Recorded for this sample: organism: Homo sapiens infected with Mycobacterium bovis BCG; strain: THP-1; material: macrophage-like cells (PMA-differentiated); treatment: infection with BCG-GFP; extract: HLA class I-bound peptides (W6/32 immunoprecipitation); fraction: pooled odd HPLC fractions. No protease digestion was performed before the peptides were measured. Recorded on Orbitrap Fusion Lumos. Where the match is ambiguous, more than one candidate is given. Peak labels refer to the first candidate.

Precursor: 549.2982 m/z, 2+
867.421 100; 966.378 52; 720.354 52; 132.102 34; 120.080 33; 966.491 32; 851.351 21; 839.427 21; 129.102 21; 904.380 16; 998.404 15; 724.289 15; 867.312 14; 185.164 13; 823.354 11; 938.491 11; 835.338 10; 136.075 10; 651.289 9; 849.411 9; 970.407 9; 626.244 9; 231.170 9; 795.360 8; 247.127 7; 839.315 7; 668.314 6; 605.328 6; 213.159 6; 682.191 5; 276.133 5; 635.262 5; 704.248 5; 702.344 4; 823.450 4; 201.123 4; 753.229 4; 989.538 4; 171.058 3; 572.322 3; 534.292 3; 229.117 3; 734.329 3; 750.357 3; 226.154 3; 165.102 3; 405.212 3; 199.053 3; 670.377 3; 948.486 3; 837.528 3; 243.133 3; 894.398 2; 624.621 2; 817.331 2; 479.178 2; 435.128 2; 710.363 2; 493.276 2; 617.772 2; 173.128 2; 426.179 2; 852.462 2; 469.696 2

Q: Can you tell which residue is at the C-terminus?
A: Leucine or isoleucine, L/I.

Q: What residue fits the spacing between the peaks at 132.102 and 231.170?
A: For a gap of 99.068, the match is valine (V), with residue mass 99.068.

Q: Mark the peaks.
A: [(132.10, "y1"), (231.17, "y2"), (534.29, "b4"), (605.33, "b5"), (720.35, "b6"), (867.42, "b7"), (966.49, "b8"), (213.16, "y2-H2O"), (702.34, "b6-H2O"), (849.41, "b7-H2O"), (948.49, "b8-H2O"), (839.43, "a7"), (938.49, "a8"), (479.18, "int(YEAD)"), (120.08, "imm. F"), (136.08, "imm. Y")]

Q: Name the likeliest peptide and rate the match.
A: KLYEADFVL, 99%

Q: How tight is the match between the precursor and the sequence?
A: Calculation gives m/z 549.2975, hence an error of +1.3 ppm.